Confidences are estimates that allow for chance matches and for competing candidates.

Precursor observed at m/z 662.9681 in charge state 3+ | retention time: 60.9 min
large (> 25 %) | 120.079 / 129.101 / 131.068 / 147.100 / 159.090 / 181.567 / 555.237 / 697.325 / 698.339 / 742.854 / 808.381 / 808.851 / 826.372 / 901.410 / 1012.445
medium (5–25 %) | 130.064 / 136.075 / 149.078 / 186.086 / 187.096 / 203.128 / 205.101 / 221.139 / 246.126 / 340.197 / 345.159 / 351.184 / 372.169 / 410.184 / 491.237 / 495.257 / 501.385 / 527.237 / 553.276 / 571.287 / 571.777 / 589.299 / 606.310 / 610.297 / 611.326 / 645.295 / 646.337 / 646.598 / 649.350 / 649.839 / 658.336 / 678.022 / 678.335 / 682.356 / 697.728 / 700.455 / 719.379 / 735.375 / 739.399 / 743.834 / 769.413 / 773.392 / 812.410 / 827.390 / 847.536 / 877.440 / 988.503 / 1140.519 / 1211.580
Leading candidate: ANWMC(cam)LAKWESGYNTR
How sure: 99%
Modifications: carbamidomethylation on C5 | Chemical formula: C87H127N25O25S2 | Theoretical neutral mass: 1985.8876 Da | Precursor error: -2.6 ppm | Explained intensity: 35% | Bond coverage: 9 of 15 | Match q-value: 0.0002 | Organism: Homo sapiens | Precursor neutral mass: 1985.882 Da | Order not shown by the fragments: A1-N2, C5-L6, A7-K8, Y13-R16
Interpreted peaks:
Y immonium: 136.075
W immonium: 159.090
b2: 186.086
y3-NH3²⁺: 187.096
int(C(cam)LA): 345.159
b3: 372.169
y4: 553.276
y5: 610.297
y6: 697.325
y12²⁺: 742.854
y13²⁺: 808.381
y7: 826.372
y14²⁺: 901.410
y8: 1012.445
y10: 1211.580

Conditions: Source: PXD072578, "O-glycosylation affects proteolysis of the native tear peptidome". The sample material stems from Homo sapiens. No protease was used to prepare these peptides. Peptides were fragmented with HCD and the spectra were recorded on Orbitrap Eclipse.